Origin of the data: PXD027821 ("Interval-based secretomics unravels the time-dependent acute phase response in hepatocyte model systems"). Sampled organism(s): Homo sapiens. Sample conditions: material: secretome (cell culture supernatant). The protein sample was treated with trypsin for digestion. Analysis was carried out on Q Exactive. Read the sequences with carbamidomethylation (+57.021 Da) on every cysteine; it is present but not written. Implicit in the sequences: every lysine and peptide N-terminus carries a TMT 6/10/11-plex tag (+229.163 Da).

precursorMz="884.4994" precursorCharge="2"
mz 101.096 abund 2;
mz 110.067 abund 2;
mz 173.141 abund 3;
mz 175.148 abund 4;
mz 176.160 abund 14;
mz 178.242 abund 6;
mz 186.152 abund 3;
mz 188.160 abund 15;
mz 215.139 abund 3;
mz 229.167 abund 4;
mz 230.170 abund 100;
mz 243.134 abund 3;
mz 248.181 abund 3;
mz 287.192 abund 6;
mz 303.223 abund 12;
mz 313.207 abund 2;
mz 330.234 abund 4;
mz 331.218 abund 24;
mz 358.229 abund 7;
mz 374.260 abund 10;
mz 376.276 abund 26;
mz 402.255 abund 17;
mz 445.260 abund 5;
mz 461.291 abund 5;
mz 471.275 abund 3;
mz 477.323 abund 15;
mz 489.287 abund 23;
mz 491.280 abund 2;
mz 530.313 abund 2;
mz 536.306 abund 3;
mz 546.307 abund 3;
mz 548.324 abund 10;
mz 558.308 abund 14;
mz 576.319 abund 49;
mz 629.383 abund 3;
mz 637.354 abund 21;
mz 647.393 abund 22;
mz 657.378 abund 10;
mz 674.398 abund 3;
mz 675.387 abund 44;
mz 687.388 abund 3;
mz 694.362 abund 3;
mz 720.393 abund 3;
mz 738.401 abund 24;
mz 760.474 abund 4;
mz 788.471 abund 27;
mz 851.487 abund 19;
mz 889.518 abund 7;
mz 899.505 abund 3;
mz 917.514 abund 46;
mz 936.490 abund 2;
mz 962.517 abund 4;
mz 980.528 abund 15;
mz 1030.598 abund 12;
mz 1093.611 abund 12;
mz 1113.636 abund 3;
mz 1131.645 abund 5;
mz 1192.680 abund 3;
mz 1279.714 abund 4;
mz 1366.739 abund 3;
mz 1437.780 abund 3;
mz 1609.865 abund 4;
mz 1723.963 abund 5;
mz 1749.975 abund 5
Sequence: TASSVIELTCTK (99%)
Modified residues: only the fixed ones; Calculated mass: 1766.9854 Da; Error: -0.6 ppm; Intensity explained: 84%; Bond coverage: 11 of 11; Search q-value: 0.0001; From protein: Cation-independent mannose-6-phosphate receptor (IGF2R, P11717); Position in protein: 2087-2098; Protein's organism: Homo sapiens; Precursor neutral mass: 1766.984 Da; Order taken from the database: none
Peak labels:
mz 101.096 abund 2 = unknown;
mz 110.067 abund 2 = unknown;
mz 173.141 abund 3 = unknown;
mz 175.148 abund 4 = unknown;
mz 176.160 abund 14 = unknown;
mz 178.242 abund 6 = unknown;
mz 186.152 abund 3 = unknown;
mz 188.160 abund 15 = unknown;
mz 215.139 abund 3 = int LT;
mz 229.167 abund 4 = unknown;
mz 230.170 abund 100 = whole tag;
mz 243.134 abund 3 = int IE;
mz 248.181 abund 3 = unknown;
mz 287.192 abund 6 = unknown;
mz 303.223 abund 12 = a1;
mz 313.207 abund 2 = unknown;
mz 330.234 abund 4 = unknown;
mz 331.218 abund 24 = b1;
mz 358.229 abund 7 = unknown;
mz 374.260 abund 10 = a2;
mz 376.276 abund 26 = y1;
mz 402.255 abund 17 = b2;
mz 445.260 abund 5 = unknown;
mz 461.291 abund 5 = a3;
mz 471.275 abund 3 = b3-H2O;
mz 477.323 abund 15 = y2;
mz 489.287 abund 23 = b3;
mz 491.280 abund 2 = unknown;
mz 530.313 abund 2 = unknown;
mz 536.306 abund 3 = unknown;
mz 546.307 abund 3 = unknown;
mz 548.324 abund 10 = a4;
mz 558.308 abund 14 = b4-H2O;
mz 576.319 abund 49 = b4;
mz 629.383 abund 3 = unknown;
mz 637.354 abund 21 = y3;
mz 647.393 abund 22 = a5;
mz 657.378 abund 10 = b5-H2O;
mz 674.398 abund 3 = unknown;
mz 675.387 abund 44 = b5;
mz 687.388 abund 3 = unknown;
mz 694.362 abund 3 = unknown;
mz 720.393 abund 3 = y4-H2O;
mz 738.401 abund 24 = y4;
mz 760.474 abund 4 = a6;
mz 788.471 abund 27 = b6;
mz 851.487 abund 19 = y5;
mz 889.518 abund 7 = a7;
mz 899.505 abund 3 = b7-H2O;
mz 917.514 abund 46 = b7;
mz 936.490 abund 2 = unknown;
mz 962.517 abund 4 = y6-H2O;
mz 980.528 abund 15 = y6;
mz 1030.598 abund 12 = b8;
mz 1093.611 abund 12 = y7;
mz 1113.636 abund 3 = b9-H2O;
mz 1131.645 abund 5 = b9;
mz 1192.680 abund 3 = y8;
mz 1279.714 abund 4 = y9;
mz 1366.739 abund 3 = y10;
mz 1437.780 abund 3 = y11;
mz 1609.865 abund 4 = unknown;
mz 1723.963 abund 5 = unknown;
mz 1749.975 abund 5 = unknown